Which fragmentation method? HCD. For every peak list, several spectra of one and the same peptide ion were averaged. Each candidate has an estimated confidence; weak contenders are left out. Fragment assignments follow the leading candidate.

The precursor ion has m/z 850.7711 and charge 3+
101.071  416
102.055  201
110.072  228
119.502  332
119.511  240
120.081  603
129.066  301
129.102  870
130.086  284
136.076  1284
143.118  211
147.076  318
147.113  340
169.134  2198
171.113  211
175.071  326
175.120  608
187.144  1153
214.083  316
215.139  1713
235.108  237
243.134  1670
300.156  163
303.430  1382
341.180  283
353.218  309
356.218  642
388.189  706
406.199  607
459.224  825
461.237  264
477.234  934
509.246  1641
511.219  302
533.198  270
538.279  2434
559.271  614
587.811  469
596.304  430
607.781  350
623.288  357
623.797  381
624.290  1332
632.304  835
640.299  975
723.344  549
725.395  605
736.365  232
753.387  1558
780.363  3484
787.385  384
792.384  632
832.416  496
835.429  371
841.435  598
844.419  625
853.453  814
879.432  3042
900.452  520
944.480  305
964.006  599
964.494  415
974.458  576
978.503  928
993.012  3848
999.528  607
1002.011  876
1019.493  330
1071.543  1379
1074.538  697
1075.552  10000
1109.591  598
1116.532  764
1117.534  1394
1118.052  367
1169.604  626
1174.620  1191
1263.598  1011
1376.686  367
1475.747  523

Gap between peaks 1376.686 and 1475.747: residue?
Spacing 99.061 -> valine (V), residue mass 99.068.

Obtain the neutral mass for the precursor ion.
The m/z less the proton mass (1.00728), all multiplied by 3, is 2549.291 Da.

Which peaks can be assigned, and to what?
1075.55  y10+
780.36  y7+
879.43  y8+
538.28  y10++
215.14  a2+
243.13  b2+
509.25  y4+
136.08  imm Y
1174.62  y11+
1263.60  b11+
640.30  internal PDKQNG
477.23  b4+
978.50  y9+
632.30  b11++
459.22  b4-H2O+
388.19  b3-H2O+
175.12  y1+
406.20  b3+
120.08  imm F
723.34  y6+
1475.75  b13+
587.81  y11++
101.07  imm Q
623.80  b11-NH3++
1376.69  b12+
353.22  internal PVVG
341.18  internal PDK
235.11  internal YA
143.12  internal GI-CO
171.11  internal GI
102.06  a1+

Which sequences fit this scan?
EIYAFPDKQNGIVPVVGVDGW(+3.99)SR (very high, 99%)

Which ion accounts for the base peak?
You are looking at y10+ at m/z 1075.552, which corresponds to the last 10 residues (PVVGVDGWSR), charge 1+.

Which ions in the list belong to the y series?
y1, y4, y6, y7, y8, y9, y10 and y11.

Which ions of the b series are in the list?
b2, b3, b4, b11, b12 and b13.

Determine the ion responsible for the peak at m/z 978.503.
m/z 978.503 is assigned as y9+, that is, the last 9 residues (VVGVDGWSR), charge 1+.